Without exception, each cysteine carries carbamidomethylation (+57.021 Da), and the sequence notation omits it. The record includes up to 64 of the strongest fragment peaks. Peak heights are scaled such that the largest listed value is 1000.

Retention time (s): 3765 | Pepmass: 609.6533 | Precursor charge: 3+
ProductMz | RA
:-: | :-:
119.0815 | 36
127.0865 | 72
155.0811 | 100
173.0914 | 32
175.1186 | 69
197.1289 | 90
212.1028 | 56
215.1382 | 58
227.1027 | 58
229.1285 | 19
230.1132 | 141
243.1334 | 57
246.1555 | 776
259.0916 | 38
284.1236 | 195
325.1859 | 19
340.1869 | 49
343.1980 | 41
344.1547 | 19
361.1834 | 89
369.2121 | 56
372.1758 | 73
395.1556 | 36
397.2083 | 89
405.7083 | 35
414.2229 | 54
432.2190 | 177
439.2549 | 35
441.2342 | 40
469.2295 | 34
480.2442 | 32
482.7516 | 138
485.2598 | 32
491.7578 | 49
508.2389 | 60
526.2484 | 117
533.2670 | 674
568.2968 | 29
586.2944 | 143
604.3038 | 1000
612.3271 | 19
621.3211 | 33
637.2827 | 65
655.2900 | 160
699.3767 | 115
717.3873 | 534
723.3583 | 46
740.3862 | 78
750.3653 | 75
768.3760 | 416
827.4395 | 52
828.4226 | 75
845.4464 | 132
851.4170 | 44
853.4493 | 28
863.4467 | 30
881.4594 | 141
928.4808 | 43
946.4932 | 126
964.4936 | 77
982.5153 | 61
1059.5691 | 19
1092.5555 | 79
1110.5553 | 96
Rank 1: GPELEEILTQLATADAR
Match probability: 99%
Mods: none
Elemental formula: C78H131N21O29
Mass error: -2.2 ppm
Intensity explained: 92%
Protein: Dipeptidyl peptidase 3 (DPP3, Q9NY33)
Species: Homo sapiens
Observed mass: 1825.938 Da
Residues the ladder does not order: G1-P2
Interpreted peaks: y6 (604.3038); y2 (246.1555); y5 (533.2670); y7 (717.3873); b7 (768.3760); b3 (284.1236); y4 (432.2190); b6 (655.2900); y6-H2O (586.2944); int. TQ (230.1132); b8 (881.4594); y8 (845.4464); y9 (946.4932); b5 (526.2484); y7-H2O (699.3767); b2 (155.0811); b10 (1110.5553); int. LT-H2O (197.1289); y3 (361.1834); b4 (397.2083); b10-H2O (1092.5555); a7 (740.3862); b9-H2O (964.4936); b7-H2O (750.3653); y8-NH3 (828.4226); int. ELE (372.1758); a2 (127.0865); y1 (175.1186); b6-H2O (637.2827); b9 (982.5153); b5-H2O (508.2389); int. LT (215.1382); int. PE (227.1027); int. EL (243.1334); a4 (369.2121); int. TQ-H2O (212.1028); y8-H2O^2+ (414.2229); y8-H2O (827.4395); int. PEL (340.1869); y9-H2O (928.4808); int. LTQ (343.1980); int. EE (259.0916); int. PELE (469.2295); int. AT (173.0914); int. LEEI (485.2598); b8-H2O (863.4467); y3-NH3 (344.1547); int. LTQ-H2O (325.1859); y10 (1059.5691); y2-NH3 (229.1285)

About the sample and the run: Material from Homo sapiens was analysed. Frag. method: HCD.